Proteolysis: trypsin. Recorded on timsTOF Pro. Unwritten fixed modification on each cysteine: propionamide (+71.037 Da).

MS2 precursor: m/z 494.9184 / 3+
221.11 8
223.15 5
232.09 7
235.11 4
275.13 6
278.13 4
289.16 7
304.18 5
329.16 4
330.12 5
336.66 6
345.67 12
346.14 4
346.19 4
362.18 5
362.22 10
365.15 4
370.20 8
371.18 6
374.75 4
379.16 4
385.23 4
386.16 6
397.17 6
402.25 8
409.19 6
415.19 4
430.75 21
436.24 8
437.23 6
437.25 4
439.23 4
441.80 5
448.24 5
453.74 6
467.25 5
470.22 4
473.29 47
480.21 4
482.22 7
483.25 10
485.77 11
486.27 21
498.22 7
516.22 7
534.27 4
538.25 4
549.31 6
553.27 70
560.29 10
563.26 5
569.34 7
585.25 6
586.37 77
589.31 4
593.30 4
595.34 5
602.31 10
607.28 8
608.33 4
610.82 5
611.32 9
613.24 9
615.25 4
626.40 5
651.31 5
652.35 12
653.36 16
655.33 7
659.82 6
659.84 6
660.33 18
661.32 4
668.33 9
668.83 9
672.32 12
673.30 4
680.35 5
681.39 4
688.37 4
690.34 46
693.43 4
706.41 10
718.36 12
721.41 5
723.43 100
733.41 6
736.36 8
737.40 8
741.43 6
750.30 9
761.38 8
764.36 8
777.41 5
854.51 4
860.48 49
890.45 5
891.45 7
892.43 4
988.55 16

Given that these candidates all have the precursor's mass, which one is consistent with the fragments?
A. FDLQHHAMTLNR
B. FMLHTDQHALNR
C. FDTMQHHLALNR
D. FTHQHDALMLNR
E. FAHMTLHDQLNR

Choice C (FDTMQHHLALNR).

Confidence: confident
Assignments: y2 (289.16) | y3 (402.25) | y4 (473.29) | y5 (586.37) | y6 (723.43) | y6++ (362.22) | y7 (860.48) | y7++ (430.75) | y8 (988.55) | y9++ (560.29) | y10++ (610.82) | y11++ (668.33) | y5-NH3 (569.34) | y6-NH3 (706.41) | y8-NH3++ (486.27) | y10-NH3++ (602.31) | y11-NH3++ (659.82) | b3-H2O (346.14) | a2 (235.11) | int. MQH (397.17) | int. TMQH (498.22) | y11++ isotope (668.83)